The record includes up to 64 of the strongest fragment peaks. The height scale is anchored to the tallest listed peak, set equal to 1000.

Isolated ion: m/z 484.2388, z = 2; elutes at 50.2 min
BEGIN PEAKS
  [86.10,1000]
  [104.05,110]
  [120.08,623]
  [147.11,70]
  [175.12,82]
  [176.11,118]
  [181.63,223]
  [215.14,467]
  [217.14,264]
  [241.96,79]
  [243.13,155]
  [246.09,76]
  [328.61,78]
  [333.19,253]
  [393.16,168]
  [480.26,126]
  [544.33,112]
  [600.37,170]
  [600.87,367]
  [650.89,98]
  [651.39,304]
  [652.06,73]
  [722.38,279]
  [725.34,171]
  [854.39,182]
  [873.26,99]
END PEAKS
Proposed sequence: LENMFWK
Probability: 98%
Mods: none | Calculated mass: 966.4633 Da | Bond coverage: 5 of 6 | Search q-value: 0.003
Interpreted peaks:
ion	m/z
imm L/I	86.10
imm M	104.05
imm F	120.08
y(1)	147.11
a(2)	215.14
b(2)	243.13
int. NM	246.09
y(2)	333.19
int. NMF	393.16
y(3)	480.26
y(5)	725.34
y(6)	854.39

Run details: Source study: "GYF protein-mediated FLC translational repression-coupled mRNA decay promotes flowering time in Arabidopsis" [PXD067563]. Species of origin: Arabidopsis thaliana. Sample details: material: seedlings; time: 1 week old; genotype: wild type; treatment: GFP-Trap pull-down; extract: GFP-Trap immunoprecipitate, on-bead digest. Digestion of the proteins employed trypsin. Fragment spectra were generated by HCD and measured on Orbitrap Eclipse.